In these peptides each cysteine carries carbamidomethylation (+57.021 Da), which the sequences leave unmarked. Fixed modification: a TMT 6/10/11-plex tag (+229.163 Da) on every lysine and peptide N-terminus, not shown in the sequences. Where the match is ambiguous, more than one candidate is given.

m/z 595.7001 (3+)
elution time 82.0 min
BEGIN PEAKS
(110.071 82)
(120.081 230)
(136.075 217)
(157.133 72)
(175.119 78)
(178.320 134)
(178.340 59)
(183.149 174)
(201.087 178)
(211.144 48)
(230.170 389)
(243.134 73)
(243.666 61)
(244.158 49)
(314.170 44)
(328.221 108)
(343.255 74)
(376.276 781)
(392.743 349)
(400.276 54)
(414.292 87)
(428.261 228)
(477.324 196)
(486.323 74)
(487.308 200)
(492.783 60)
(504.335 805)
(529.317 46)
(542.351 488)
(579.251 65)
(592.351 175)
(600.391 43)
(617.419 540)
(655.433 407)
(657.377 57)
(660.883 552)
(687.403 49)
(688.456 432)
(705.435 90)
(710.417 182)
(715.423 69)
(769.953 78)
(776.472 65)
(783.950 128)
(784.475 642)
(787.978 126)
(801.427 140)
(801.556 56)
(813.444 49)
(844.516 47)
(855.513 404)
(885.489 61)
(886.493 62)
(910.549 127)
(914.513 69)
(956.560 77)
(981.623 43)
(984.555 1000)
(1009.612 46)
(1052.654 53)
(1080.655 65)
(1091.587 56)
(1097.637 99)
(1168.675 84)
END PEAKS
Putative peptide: IAQLEAELALQK [99%]
PTMs: only the fixed ones; Chemical formula: C75[13C]8H143N17[15N]2O23; Precursor error: -1.6 ppm; Matched intensity: 60%; Backbone bonds with an ion: 11 of 11; Protein's organism: Homo sapiens; Neutral mass: 1784.078 Da; Order not shown by the fragments: none
Peak annotations: y1 = 376.276; y2 = 504.335; y3 = 617.419; y4 = 688.456; b1 = 343.255; b2 = 414.292; b3 = 542.351; b4 = 655.433; b5 = 784.475; b6 = 855.513; b7 = 984.555; b8 = 1097.637; b9 = 1168.675; y2-H2O = 486.323; y2-NH3 = 487.308; y2-NH3^2 = 244.158; y3-NH3 = 600.391; a7 = 956.560; int(EA) = 201.087; int(LE) = 243.134; int(LEA) = 314.170; tag ion = 230.170

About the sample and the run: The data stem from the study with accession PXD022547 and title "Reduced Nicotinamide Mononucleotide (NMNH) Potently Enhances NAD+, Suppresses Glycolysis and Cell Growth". Sample organism: Homo sapiens. Experimental condition: material: cultured cells. The proteins were cleaved with trypsin. The mass spectrometer used was Orbitrap Fusion Lumos, with HCD as the fragmentation method.